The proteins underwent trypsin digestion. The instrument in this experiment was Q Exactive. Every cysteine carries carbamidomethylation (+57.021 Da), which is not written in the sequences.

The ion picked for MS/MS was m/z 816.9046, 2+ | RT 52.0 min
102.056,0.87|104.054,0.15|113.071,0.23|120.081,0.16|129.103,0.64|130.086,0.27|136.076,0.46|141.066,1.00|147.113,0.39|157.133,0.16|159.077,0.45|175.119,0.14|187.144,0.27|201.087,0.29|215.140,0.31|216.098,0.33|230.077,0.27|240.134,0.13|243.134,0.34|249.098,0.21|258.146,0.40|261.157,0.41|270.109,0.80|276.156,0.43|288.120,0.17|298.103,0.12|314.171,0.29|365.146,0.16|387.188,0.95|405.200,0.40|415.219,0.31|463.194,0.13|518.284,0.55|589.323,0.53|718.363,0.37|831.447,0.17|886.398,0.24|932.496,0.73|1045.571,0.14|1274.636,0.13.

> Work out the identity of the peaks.
y1 +K 147.113; y2 +E 276.156; y3 +E 405.200; y4 +I 518.284; y5 +A 589.323; y6 +E 718.363; y7 +L 831.447; y8 +T 932.496; y9 +L 1045.571; b2 +GT 159.077; b3 +E 288.120; y1-H2O 129.103; y1-NH3 130.086; y2-H2O 258.146; y3-H2O 387.188; b2-H2O 141.066; b3-H2O 270.109; internal LT-CO 187.144; internal EA 201.087; internal LT 215.140; internal DN 230.077; internal LE 243.134; internal LEA 314.171; internal TLEA 415.219; imm E 102.056

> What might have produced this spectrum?
GTEADNLTLEAIEEK
Estimated confidence: 99%

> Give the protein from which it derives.
Lipoprotein (HMPREF9195_00447, A0AA87NRS3, Treponema medium), residues 344 to 358.